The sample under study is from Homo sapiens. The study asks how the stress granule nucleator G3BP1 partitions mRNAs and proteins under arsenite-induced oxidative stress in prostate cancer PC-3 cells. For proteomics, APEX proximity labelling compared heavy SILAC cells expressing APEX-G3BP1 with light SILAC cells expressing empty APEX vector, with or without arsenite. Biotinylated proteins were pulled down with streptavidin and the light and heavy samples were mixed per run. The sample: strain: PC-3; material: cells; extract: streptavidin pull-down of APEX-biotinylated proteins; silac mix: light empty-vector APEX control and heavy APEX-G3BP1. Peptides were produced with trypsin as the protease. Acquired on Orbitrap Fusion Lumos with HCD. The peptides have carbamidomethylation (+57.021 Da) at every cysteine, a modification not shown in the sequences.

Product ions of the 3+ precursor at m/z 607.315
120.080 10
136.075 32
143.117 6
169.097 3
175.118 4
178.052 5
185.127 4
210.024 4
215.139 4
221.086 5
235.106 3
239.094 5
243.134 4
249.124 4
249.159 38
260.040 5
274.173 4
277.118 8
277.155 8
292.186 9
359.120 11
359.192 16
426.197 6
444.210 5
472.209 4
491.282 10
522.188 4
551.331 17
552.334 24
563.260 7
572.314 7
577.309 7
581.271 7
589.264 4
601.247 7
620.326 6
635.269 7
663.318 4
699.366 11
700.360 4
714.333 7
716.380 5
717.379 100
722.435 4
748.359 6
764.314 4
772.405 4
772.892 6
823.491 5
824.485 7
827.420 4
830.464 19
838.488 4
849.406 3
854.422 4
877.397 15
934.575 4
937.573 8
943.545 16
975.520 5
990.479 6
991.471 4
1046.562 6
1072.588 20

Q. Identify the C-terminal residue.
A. Lysine (K)

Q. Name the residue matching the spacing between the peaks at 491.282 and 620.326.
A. The observed gap, 129.044, agrees with the residue mass of glutamate (E), 129.043.

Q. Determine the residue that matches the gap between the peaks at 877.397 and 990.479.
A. Delta = 113.082; match: leucine or isoleucine (L/I) (residue mass 113.084).

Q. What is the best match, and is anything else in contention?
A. IYGADDIELLPEAQHK[+8.0142] 0.99

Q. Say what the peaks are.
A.
* 292.19 = y2
* 491.28 = y4
* 620.33 = y5
* 717.38 = y6
* 359.19 = y6(2+)
* 830.46 = y7
* 943.55 = y8
* 1072.59 = y9
* 277.16 = b2
* 635.27 = b6
* 748.36 = b7
* 877.40 = b8
* 990.48 = b9
* 274.17 = y2-H2O
* 699.37 = y6-H2O
* 249.16 = a2
* 849.41 = a8
* 215.14 = int(IE-CO)
* 243.13 = int(IE)
* 359.12 = int(GADD)
* 426.20 = int(PEAQ)
* 563.26 = int(PEAQH)
* 136.08 = immonium Y